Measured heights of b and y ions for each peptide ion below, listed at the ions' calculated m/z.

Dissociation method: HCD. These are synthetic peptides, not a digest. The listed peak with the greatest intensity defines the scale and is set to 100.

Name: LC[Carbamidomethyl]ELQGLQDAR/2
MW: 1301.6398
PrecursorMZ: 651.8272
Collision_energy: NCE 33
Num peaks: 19
175.119 18 y1
246.156 36 y2
274.122 56 b2
361.183 12 y3
394.206 1 y7^2+
403.165 65 b3
450.749 1 y8^2+
489.242 21 y4
516.249 8 b4
595.285 6 y10^2+
602.326 12 y5
644.307 2 b5
659.347 100 y6
701.329 2 b6
787.406 58 y7
814.413 1 b7
900.490 48 y8
1029.532 65 y9
1189.563 8 y10

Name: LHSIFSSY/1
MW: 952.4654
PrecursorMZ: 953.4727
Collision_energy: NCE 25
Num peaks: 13
182.081 4 y1
251.150 67 b2
269.113 4 y2
338.182 69 b3
356.145 8 y3
451.266 59 b4
503.214 13 y4
598.335 100 b5
616.298 7 y5
685.367 51 b6
703.330 21 y6
772.399 51 b7
840.389 27 y7

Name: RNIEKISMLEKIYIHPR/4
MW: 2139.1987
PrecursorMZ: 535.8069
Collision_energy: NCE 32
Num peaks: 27
137.082 6 y3^3+
175.119 100 y1
205.119 10 y3^2+
272.172 50 y2
343.193 4 y5^2+
377.732 23 b6^2+
384.235 18 b3
409.231 36 y3
463.782 9 y7^2+
513.278 51 b4
522.315 32 y4
528.303 13 y8^2+
540.304 6 b13^3+
543.310 6 b9^2+
543.317 6 y13^3+
584.846 11 y9^2+
607.832 5 b10^2+
641.373 53 b5
650.366 7 y10^2+
671.879 19 b11^2+
685.378 73 y5
693.882 29 y11^2+
728.421 7 b12^2+
798.462 32 y6
814.471 8 y13^2+
926.557 13 y7
1055.600 6 y8

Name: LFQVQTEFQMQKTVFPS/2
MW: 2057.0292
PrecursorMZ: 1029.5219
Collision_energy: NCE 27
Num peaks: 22
203.103 100 y2
261.160 7 b2
350.171 67 y3
389.218 25 b3
488.287 13 b4
616.345 7 b5
678.382 6 y6
717.393 6 b6
805.406 18 b13^2+
806.441 3 y7
846.436 15 b7
928.474 3 b15^2+
937.481 3 y8
993.504 9 b8
1121.563 8 b9
1212.608 6 y10
1252.603 6 b10
1341.651 7 y11
1380.662 4 b11
1442.698 3 y12
1708.873 9 b14
1855.941 6 b15

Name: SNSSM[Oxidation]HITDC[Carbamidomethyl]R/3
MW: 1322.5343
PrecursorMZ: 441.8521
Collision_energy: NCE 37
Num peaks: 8
175.119 10 y1
202.082 11 b2
335.150 100 y2
401.187 10 y6^2+
450.177 8 y3
551.224 42 y4
664.308 36 y5
801.367 15 y6

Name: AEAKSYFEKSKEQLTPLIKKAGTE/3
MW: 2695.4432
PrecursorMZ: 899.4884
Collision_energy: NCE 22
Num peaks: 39
148.060 4 y1
201.087 3 b2
249.108 2 y2
272.124 3 b3
377.167 3 y4
400.219 6 b4
478.792 9 y9^2+
487.251 4 b5
505.262 7 y5
529.316 3 y10^2+
585.858 1 y11^2+
633.357 7 y6
635.327 5 b11^2+
649.888 4 y12^2+
650.314 1 b6
699.849 4 b12^2+
714.409 4 y13^2+
746.441 3 y7
763.878 10 b13^2+
778.456 2 y14^2+
797.383 2 b7
820.420 36 b14^2+
821.972 8 y15^2+
870.944 100 b15^2+
886.020 9 y16^2+
926.425 2 b8
950.541 6 y17^2+
956.578 45 y9
976.012 3 b17^2+
1024.075 6 y18^2+
1032.554 7 b18^2+
1054.520 2 b9
1057.625 10 y10
1096.602 4 b19^2+
1105.607 7 y19^2+
1149.123 20 y20^2+
1160.649 4 b20^2+
1170.709 3 y11
1740.880 2 b15

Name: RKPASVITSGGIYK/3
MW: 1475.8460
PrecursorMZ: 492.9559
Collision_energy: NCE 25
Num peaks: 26
147.113 6 y1
270.666 1 b5^2+
285.203 1 b2
310.176 9 y2
320.200 30 b6^2+
363.195 7 y7^2+
376.742 26 b7^2+
419.737 8 y8^2+
423.260 1 y3
427.266 5 b8^2+
453.293 10 b4
469.271 1 y9^2+
470.782 3 b9^2+
480.282 2 y4
527.804 4 b11^2+
537.303 15 y5
540.325 7 b5
584.346 3 b12^2+
624.335 39 y6
639.394 35 b6
725.383 100 y7
752.478 9 b7
838.467 36 y8
937.535 3 y9
1024.567 1 y10
1054.600 1 b11

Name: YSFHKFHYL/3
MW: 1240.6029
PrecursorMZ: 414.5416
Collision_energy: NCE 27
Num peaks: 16
132.102 11 y1
251.103 6 b2
295.165 29 y2
354.197 3 y5^2+
422.727 59 y6^2+
432.224 10 y3
474.230 41 b7^2+
496.261 22 y7^2+
535.230 2 b4
539.777 100 y8^2+
555.761 4 b8^2+
579.293 11 y4
663.325 1 b5
707.388 22 y5
844.446 13 y6
947.452 1 b7

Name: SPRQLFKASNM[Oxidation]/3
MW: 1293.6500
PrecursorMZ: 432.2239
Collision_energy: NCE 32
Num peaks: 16
166.053 65 y1
185.092 2 b2
235.130 19 b4^2+
280.096 4 y2
291.672 6 b5^2+
341.193 26 b3
365.206 4 b6^2+
429.253 10 b7^2+
464.772 41 b8^2+
469.252 73 b4
508.288 30 b9^2+
555.790 8 y9^2+
565.309 17 b10^2+
582.336 67 b5
729.404 100 b6
857.499 14 b7

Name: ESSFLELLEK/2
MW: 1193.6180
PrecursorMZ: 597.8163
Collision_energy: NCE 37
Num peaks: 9
147.113 69 y1
217.082 21 b2
276.155 56 y2
389.239 69 y3
502.324 69 y4
631.366 90 y5
744.450 100 y6
891.519 19 y7
978.551 16 y8

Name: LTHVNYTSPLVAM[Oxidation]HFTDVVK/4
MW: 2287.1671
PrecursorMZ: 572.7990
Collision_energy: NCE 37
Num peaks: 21
147.113 100 y1
173.128 39 y3^2+
215.139 31 b2
246.181 41 y2
345.250 22 y3
352.198 46 b3
423.229 35 y7^2+
451.266 13 b4
458.248 16 y12^3+
496.747 11 y8^2+
532.266 34 y9^2+
561.324 29 y5
565.309 49 b5
581.800 38 y10^2+
638.342 17 y11^2+
686.868 11 y12^2+
708.393 45 y6
728.373 38 b6
730.384 14 y13^2+
845.452 29 y7
1063.524 29 y9

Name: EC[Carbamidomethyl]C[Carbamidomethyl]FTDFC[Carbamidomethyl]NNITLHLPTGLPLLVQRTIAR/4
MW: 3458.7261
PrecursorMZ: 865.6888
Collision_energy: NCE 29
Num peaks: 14
175.119 16 y1
290.081 25 b2
450.111 21 b3
667.077 13 y18^3+
767.975 100 y14^2+
780.801 16 y21^3+
824.517 22 y15^2+
834.144 53 y22^3+
883.167 52 y23^3+
893.047 42 y16^2+
921.509 69 y24^3+
955.192 78 y25^3+
1000.112 26 y18^2+
1004.215 42 y26^3+

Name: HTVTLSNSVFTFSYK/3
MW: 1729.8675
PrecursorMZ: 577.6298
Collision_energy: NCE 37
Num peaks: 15
147.113 22 y1
239.114 37 b2
310.176 44 y2
320.177 9 b6^2+
338.182 17 b3
397.208 38 y3
439.230 30 b4
544.277 35 y4
552.314 26 b5
639.346 20 b6
645.324 45 y5
753.389 20 b7
792.393 100 y6
840.421 13 b8
891.461 14 y7